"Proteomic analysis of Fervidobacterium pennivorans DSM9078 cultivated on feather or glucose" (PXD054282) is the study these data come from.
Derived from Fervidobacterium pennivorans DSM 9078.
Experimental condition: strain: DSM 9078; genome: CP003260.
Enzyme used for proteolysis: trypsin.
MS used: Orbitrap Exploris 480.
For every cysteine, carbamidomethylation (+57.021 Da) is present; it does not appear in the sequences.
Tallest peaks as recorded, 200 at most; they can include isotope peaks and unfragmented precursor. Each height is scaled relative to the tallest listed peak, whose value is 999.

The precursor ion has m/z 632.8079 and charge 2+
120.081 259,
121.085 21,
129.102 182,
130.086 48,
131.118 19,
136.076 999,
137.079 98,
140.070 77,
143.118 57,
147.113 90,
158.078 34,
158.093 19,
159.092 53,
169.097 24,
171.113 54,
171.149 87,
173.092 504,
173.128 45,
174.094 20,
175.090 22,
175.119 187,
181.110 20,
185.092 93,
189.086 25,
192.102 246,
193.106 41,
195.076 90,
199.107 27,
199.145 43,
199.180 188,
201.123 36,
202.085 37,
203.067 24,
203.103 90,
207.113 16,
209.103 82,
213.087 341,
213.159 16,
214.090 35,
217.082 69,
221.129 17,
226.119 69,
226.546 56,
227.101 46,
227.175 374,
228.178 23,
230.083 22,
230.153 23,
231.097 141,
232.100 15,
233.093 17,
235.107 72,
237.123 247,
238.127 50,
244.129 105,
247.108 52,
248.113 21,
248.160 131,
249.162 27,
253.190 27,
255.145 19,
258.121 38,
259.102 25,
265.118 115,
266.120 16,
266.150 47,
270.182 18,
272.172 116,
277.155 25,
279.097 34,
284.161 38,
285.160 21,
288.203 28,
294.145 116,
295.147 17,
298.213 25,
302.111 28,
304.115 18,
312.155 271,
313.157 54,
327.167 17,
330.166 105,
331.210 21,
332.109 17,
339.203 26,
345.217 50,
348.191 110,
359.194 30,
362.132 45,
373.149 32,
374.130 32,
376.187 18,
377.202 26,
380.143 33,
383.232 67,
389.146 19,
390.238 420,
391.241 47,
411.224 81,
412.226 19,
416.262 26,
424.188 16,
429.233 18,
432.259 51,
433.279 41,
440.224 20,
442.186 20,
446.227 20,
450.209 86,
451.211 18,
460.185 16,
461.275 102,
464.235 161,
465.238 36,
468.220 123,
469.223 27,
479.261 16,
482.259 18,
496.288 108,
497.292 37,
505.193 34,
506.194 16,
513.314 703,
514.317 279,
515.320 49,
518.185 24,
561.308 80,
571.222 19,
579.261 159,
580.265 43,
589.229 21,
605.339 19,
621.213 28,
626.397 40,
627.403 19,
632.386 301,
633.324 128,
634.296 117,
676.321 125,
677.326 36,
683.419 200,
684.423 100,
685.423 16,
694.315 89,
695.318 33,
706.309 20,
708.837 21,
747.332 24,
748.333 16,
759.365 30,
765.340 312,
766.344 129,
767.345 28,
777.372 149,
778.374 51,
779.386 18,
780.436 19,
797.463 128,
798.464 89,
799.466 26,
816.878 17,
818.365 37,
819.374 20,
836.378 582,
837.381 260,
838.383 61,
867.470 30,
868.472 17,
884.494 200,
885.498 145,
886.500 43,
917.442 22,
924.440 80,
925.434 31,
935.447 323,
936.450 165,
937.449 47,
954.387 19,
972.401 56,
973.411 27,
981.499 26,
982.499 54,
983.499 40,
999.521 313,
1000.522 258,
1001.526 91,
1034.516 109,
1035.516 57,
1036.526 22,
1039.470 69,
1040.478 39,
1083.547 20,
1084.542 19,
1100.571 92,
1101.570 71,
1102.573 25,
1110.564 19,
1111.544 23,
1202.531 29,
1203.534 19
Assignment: ETVVAWDSETK
Est. probability: 99%
Mods: none; Theoretical neutral mass: 1263.5983 Da; Mass error: +2.3 ppm; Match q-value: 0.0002; Source protein: ATP:glycerol 3-phosphotransferase (Ferpe_0208, H9UA16); Protein's organism: Fervidobacterium pennivorans; Neutral mass: 1263.601 Da
Interpreted peaks: 147.113: y1, 248.160: y2, 377.202: y3, 464.235: y4, 579.261: y5, 765.340: y6, 836.378: y7, 935.447: y8, 1034.516: y9, 231.097: b2, 330.166: b3, 429.233: b4, 129.102: y1-H2O, 130.086: y1-NH3, 359.194: y3-H2O, 446.227: y4-H2O, 747.332: y6-H2O, 818.365: y7-H2O, 917.442: y8-H2O, 213.087: b2-H2O, 312.155: b3-H2O, 411.224: b4-H2O, 482.259: b5-H2O, 203.103: a2, 270.182: VVA internal, 332.109: DSE internal, 373.149: AWD internal, 389.146: WDS internal, 460.185: AWDS internal, 518.185: WDSE internal, 159.092: W immonium, 214.090: b2-H2O M+1, 232.100: b2 M+1, 249.162: y2 M+1, 313.157: b3-H2O M+1, 412.226: b4-H2O M+1, 465.238: y4 M+1, 580.265: y5 M+1, 748.333: y6-H2O M+1, 766.344: y6 M+1, 767.345: y6 M+2, 819.374: y7-H2O M+1, 837.381: y7 M+1, 838.383: y7 M+2, 936.450: y8 M+1, 937.449: y8 M+2, 1035.516: y9 M+1, 1036.526: y9 M+2
Apparently also in the isolation window: YTDSNGIPQLR/2 at m/z 632.32, with 175.119: y1, 265.118: b2, 288.203: y2, 380.143: b3, 416.262: y3, 513.314: y4, 626.397: y5, 683.419: y6, 797.463: y7, 884.494: y8, 999.521: y9, 1100.571: y10